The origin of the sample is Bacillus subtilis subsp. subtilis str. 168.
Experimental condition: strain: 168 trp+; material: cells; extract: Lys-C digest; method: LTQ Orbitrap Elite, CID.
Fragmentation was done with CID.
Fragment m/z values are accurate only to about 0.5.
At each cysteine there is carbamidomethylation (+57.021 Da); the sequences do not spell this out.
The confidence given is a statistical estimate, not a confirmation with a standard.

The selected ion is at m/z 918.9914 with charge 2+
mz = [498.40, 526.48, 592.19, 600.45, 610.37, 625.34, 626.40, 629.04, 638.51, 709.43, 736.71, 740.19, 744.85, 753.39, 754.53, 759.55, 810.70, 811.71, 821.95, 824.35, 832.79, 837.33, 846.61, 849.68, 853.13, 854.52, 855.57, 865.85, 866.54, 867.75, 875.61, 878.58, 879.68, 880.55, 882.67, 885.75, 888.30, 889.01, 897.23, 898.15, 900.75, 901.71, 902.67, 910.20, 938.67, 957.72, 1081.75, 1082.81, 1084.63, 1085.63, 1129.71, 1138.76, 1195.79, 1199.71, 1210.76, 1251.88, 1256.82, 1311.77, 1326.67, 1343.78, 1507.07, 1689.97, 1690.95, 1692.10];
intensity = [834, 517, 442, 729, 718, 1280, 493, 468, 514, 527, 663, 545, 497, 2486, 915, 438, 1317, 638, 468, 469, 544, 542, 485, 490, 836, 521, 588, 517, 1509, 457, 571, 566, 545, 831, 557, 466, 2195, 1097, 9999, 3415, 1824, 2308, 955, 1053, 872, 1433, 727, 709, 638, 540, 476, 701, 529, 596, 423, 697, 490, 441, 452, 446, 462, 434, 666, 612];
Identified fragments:
498.40 a5
526.48 b5
625.34 b6
626.40 b6 13C
638.51 y6
709.43 y7
753.39 b7
754.53 b7 13C
810.70 b8 or b16 2+
880.55 y9
910.20 prec-H2O 2+
957.72 b9
1084.63 y11
1085.63 y11 13C
1195.79 y12-NH3
1199.71 b12
1256.82 b13
1311.77 y13
1326.67 b14-NH3
1343.78 b14
1690.95 b17
1692.10 b17 13C
Suggested sequence: [Carbamyl]-GARVVVQGFGNAGSYLAK
Probability: 0.55
Also possible: -